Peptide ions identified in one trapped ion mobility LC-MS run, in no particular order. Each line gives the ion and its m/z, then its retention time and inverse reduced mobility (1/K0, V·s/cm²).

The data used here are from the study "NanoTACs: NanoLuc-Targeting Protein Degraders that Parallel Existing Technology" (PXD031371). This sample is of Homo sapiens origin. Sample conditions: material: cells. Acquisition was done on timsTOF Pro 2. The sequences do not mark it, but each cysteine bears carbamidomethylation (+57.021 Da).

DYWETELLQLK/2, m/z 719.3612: 102.9 min, 1/K0 0.994
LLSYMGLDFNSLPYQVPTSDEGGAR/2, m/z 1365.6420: 107.3 min, 1/K0 1.320
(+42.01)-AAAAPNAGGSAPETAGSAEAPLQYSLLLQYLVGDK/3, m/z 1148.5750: 118.1 min, 1/K0 1.139
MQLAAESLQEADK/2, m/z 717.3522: 61.2 min, 1/K0 0.978
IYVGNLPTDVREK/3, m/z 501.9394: 60.4 min, 1/K0 0.773
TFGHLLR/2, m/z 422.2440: 43.6 min, 1/K0 0.786
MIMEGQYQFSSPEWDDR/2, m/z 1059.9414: 90.0 min, 1/K0 1.162
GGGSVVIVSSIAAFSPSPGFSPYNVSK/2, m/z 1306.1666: 105.1 min, 1/K0 1.311
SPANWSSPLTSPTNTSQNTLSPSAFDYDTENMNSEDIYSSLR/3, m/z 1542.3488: 105.4 min, 1/K0 1.226
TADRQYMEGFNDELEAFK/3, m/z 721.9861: 89.4 min, 1/K0 0.855
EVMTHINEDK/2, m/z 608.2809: 33.4 min, 1/K0 0.895
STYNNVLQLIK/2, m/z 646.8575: 87.9 min, 1/K0 0.949
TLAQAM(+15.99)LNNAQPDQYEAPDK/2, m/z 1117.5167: 62.3 min, 1/K0 1.189
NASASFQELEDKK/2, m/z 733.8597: 47.1 min, 1/K0 1.012
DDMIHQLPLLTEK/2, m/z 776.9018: 88.8 min, 1/K0 1.023
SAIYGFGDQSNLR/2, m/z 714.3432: 68.7 min, 1/K0 0.974
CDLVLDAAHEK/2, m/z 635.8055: 48.2 min, 1/K0 0.945
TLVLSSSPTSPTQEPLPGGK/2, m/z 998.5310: 73.3 min, 1/K0 1.129
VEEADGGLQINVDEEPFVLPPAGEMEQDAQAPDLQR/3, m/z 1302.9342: 106.4 min, 1/K0 1.157
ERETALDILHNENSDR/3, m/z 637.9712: 55.6 min, 1/K0 0.868
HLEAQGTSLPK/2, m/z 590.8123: 37.1 min, 1/K0 0.909
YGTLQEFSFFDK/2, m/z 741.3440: 96.8 min, 1/K0 0.990
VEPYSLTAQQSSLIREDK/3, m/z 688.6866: 68.9 min, 1/K0 0.898
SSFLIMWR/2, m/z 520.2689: 93.9 min, 1/K0 0.842
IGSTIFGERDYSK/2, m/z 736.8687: 55.2 min, 1/K0 1.019
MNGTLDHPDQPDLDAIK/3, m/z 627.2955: 65.6 min, 1/K0 0.819
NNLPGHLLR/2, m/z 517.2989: 45.2 min, 1/K0 0.851